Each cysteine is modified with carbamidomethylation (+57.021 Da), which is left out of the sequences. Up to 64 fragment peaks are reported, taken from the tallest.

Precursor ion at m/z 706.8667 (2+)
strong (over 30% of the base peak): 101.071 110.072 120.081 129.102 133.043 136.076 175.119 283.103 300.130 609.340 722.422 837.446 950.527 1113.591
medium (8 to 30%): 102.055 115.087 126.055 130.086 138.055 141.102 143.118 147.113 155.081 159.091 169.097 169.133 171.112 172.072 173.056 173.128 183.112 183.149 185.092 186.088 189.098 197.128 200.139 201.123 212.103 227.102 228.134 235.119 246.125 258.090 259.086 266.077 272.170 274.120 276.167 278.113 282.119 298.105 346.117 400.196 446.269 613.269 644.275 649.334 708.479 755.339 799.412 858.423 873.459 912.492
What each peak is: 136.08 imm(Y), 175.12 y1, 101.07 imm(Q), 837.45 y7, 722.42 y6, 300.13 b3, 950.53 y8, 1113.59 y9, 283.10 b3-NH3, 609.34 y5, 172.07 b2, 446.27 y4, 276.17 y2, 282.12 b3-H2O
Potential peptides:
1) NGQYLDIYGITR [99%]
Modifications: none
Elemental formula: C63H97N17O20
Monoisotopic mass: 1411.7096 Da
Precursor error: +6.6 ppm
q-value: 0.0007
Observed mass: 1411.719 Da
Order taken from the database: N1-G2, G9-I10

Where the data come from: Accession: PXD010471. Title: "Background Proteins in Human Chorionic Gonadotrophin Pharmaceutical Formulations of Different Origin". Organism: Homo sapiens. Digestion was done with trypsin. Spectra were recorded on Q Exactive using HCD fragmentation.